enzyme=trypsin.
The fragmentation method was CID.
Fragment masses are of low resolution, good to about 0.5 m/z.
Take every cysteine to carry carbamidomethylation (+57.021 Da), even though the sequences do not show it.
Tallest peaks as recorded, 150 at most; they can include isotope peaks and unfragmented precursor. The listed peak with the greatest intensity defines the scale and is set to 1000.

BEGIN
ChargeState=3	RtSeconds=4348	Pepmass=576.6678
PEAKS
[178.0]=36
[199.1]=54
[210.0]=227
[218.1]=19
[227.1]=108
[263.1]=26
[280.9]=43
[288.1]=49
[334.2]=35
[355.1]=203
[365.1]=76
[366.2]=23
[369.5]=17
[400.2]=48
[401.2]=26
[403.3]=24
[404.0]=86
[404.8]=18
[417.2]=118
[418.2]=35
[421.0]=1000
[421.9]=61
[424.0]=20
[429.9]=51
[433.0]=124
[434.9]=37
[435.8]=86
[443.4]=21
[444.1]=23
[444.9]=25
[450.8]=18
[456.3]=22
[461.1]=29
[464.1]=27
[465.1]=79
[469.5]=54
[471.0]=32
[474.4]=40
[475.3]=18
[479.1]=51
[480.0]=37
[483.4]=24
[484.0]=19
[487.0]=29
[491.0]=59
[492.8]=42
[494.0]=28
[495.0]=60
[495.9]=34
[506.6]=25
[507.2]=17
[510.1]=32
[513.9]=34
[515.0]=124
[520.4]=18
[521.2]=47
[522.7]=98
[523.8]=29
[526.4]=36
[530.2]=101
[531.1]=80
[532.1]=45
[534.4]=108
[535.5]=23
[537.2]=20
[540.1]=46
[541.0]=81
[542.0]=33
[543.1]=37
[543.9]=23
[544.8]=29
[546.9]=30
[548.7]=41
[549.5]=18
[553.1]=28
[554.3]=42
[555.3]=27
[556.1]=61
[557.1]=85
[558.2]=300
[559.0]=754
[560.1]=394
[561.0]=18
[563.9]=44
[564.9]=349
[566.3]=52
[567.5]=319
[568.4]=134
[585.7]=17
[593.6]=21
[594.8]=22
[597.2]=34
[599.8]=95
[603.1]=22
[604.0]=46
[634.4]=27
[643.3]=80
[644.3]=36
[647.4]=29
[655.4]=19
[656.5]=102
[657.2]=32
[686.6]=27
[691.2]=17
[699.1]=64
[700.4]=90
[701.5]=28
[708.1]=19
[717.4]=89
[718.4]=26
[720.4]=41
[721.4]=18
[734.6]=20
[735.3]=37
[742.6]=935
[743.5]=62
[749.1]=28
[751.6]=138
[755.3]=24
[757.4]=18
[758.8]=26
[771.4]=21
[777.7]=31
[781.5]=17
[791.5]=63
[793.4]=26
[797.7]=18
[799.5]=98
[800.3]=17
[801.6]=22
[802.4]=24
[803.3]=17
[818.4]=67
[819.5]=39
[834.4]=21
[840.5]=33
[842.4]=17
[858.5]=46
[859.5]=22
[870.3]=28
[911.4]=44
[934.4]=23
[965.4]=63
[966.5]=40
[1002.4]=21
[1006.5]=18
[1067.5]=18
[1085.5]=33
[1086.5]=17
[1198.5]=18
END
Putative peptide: LISEATAIAGTGLIELR (99%)
Mods: none; Formula: C76H134N20O25; Monoisotopic mass: 1726.9829 Da; Precursor error: -0.8 ppm; Explained intensity: 23%; Bonds covered: 9 of 16; Neutral mass: 1726.982 Da; Stretches of unproven order: S3-T6, A7-I8, G10-T11, L16-R17
Assignments:
- 227.1: b2
- 288.1: y2
- 417.2: y3
- 418.2: y3 isotope
- 435.8: b9^2+
- 515.0: b11^2+
- 530.2: y4
- 534.4: b12-H2O^2+
- 557.1: y11^2+
- 599.8: b13^2+
- 656.5: b14^2+
- 700.4: y6
- 701.5: y6 isotope
- 742.6: y15-H2O^2+
- 751.6: y15^2+
- 799.5: b8
- 800.3: b8 isotope
- 858.5: y8
- 859.5: y8 isotope
- 1085.5: b12
- 1086.5: b12 isotope